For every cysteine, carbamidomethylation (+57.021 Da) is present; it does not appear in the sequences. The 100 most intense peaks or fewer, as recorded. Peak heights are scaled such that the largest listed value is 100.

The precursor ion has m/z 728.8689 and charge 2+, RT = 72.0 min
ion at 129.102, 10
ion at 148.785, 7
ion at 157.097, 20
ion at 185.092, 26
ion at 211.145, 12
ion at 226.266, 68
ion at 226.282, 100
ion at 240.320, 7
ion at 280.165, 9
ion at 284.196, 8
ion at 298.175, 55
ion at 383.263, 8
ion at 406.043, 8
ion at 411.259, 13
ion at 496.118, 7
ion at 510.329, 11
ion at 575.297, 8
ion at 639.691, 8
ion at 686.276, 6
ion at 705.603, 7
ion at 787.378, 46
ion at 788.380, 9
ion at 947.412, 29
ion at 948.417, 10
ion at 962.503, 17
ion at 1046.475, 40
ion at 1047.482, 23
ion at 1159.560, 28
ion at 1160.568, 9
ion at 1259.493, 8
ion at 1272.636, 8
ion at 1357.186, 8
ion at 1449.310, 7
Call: SPIIVCPDVDVDK (very high, 99%)
PTMs: only the fixed ones | Calculated monoisotopic mass: 1455.7279 Da | Mass error: -3.2 ppm | Backbone bonds with an ion: 6 of 12 | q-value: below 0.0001 | Taxon: Chlamydomonas reinhardtii | Precursor neutral mass: 1455.723 Da | Order not fixed by the main ion series: S1-P2, P7-D8, V9-K13
Fragment assignments: 298.175 b3+, 787.378 y7+, 1046.475 y9+, 947.412 y8+, 1159.560 y10+, 185.092 b2+, 1047.482 y9+ iso1, 157.097 a2+, 411.259 b4+, 211.145 internal-PI, 510.329 b5+, 948.417 y8+ iso1, 129.102 y1-H2O+, 280.165 b3-H2O+, 1160.568 y10+ iso1, 788.380 y7+ iso1, 1272.636 y11+, 383.263 a4+, 575.297 y5+

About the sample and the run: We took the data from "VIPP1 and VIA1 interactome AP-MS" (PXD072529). Species listed for the study: Synechocystis sp. PCC 6803 and Chlamydomonas reinhardtii. The sample: extract: co-immunoprecipitation eluate, in-gel trypsin digest. Digestion: trypsin. The data were collected using HCD fragmentation.